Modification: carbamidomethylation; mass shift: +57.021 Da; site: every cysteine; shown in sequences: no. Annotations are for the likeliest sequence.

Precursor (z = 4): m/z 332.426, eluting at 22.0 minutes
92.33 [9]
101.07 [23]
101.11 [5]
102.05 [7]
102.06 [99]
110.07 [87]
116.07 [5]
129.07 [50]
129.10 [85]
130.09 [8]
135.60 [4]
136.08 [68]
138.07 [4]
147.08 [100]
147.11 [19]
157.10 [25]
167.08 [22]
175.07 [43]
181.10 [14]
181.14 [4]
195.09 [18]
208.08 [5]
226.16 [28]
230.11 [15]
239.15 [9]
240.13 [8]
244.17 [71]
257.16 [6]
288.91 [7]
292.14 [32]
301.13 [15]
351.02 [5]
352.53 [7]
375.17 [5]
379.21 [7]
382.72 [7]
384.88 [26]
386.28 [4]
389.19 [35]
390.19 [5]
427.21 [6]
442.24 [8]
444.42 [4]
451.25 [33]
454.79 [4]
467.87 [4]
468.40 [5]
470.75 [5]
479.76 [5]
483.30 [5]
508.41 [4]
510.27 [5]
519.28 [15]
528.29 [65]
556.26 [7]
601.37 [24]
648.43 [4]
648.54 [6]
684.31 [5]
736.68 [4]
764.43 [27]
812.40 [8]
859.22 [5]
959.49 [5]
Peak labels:
147.11 → y1 +K
244.17 → y2 +P
601.37 → y5 +TQK
764.43 → y6 +Y
382.72 → y6++
451.25 → y7++ +H
479.76 → y8++ +G
528.29 → y9++ +P
352.53 → y9+++
384.88 → y10+++ +P
288.91 → y10++++
175.07 → b2 +SS
129.10 → y1-H2O
130.09 → y1-NH3
226.16 → y2-H2O
483.30 → y4-NH3
442.24 → y7-H2O++
470.75 → y8-H2O++
519.28 → y9-H2O++
147.08 → a2
195.09 → int. GH
230.11 → int. TQ
257.16 → int. QK
292.14 → int. PGH
301.13 → int. HY
389.19 → int. PPGH
556.26 → int. PGHYT
684.31 → int. PGHYTQ
101.07 → immonium Q
101.11 → immonium K
110.07 → immonium H
136.08 → immonium Y
Plausible peptides: {"SSPPGHYTQKPK": 0.99}
Modifications: none
Calculated monoisotopic mass: 1325.6728 Da
Matched intensity: 72%
Protein: OCIA domain-containing protein 1 (Ociad1, Q9CRD0)
Organism: Mus musculus
Residues the ladder does not order: T8-K10

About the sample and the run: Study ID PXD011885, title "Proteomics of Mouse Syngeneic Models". The sample was taken from Mus musculus. Conditions of this sample: strain: RENCA; tumor type: renal cancer; extract: membrane-enriched fraction. Proteins were subjected to digestion with trypsin. Acquisition details: instrument Q Exactive, fragmentation HCD.